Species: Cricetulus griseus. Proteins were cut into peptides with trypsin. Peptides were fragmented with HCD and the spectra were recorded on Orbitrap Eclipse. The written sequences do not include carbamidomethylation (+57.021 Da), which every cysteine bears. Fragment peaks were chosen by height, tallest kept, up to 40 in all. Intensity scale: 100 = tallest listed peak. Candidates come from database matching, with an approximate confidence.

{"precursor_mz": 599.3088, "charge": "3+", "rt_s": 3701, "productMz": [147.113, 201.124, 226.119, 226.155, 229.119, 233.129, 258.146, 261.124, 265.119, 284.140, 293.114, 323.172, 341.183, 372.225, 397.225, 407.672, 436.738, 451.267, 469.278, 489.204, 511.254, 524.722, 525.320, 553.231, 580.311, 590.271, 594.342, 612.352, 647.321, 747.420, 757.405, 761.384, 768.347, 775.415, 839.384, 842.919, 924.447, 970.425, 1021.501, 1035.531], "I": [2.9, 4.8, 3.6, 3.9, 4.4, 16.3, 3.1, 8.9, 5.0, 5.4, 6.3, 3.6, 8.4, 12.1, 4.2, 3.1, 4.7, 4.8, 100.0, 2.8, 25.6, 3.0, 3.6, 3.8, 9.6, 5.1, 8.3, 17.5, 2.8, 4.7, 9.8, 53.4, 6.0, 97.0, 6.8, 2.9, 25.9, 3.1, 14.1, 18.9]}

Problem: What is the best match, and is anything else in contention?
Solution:
#1 KPWLSYPYYEPPQK	99%

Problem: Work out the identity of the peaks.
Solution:
* 147.113 = y_1+
* 201.124 = int. LS
* 226.119 = int. PQ
* 226.155 = b_2+
* 233.129 = int. YP-CO
* 258.146 = y_2-NH3+
* 261.124 = int. YP
* 265.119 = int. YE-CO
* 284.140 = int. PW
* 293.114 = int. YE
* 323.172 = int. PPQ
* 372.225 = y_3+
* 397.225 = int. PWL
* 436.738 = b_7++
* 451.267 = y_4-H2O+
* 469.278 = y_4+
* 511.254 = y_8++
* 525.320 = b_4+
* 553.231 = int. PYYE
* 580.311 = y_5-H2O+
* 594.342 = b_5-H2O+
* 612.352 = b_5+
* 647.321 = int. PWLSY
* 747.420 = a_6+
* 757.405 = b_6-H2O+
* 761.384 = y_6+
* 775.415 = b_6+
* 924.447 = y_7+
* 1021.501 = y_8+
* 1035.531 = b_8+

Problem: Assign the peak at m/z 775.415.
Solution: m/z 775.415 corresponds to b_6+, i.e. the first 6 residues (KPWLSY), charge 1+.

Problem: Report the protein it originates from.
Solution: Prenylcysteine oxidase 1 (Pcyox1, G3HXK8), residues 431 to 444.